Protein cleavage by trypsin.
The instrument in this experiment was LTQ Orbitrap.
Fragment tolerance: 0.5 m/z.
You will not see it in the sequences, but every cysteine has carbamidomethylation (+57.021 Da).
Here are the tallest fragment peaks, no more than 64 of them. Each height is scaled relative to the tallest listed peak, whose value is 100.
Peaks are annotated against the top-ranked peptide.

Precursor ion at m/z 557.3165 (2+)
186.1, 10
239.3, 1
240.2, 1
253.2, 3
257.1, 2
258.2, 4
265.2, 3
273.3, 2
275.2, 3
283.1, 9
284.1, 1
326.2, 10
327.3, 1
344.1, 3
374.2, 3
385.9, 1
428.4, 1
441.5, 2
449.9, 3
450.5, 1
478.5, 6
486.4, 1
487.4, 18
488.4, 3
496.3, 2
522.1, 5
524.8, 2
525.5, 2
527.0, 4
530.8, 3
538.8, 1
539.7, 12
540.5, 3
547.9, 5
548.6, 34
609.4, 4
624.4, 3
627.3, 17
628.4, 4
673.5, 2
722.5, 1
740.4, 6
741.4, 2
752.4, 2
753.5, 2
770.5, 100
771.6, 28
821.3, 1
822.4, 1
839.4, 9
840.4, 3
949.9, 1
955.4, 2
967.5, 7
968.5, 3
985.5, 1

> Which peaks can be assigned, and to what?
275.2 y2, 374.2 y3, 487.4 y4, 770.5 y7, 449.9 y8²⁺, 478.5 y9²⁺, 522.1 y10²⁺, 344.1 b4, 627.3 b7, 740.4 b8, 839.4 b9, 967.5 b10, 257.1 y2-H2O, 258.2 y2-NH3, 326.2 b4-H2O, 609.4 b7-H2O, 548.6 precursor-H2O²⁺, 488.4 y4 isotope, 628.4 b7 isotope, 741.4 b8 isotope, 771.6 y7 isotope, 840.4 b9 isotope, 968.5 b10 isotope

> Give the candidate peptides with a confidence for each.
1) ASGKPADIVQK: 0.99

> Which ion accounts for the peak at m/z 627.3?
m/z 627.3 is assigned as b7, that is, the first 7 residues (ASGKPAD), charge 1+.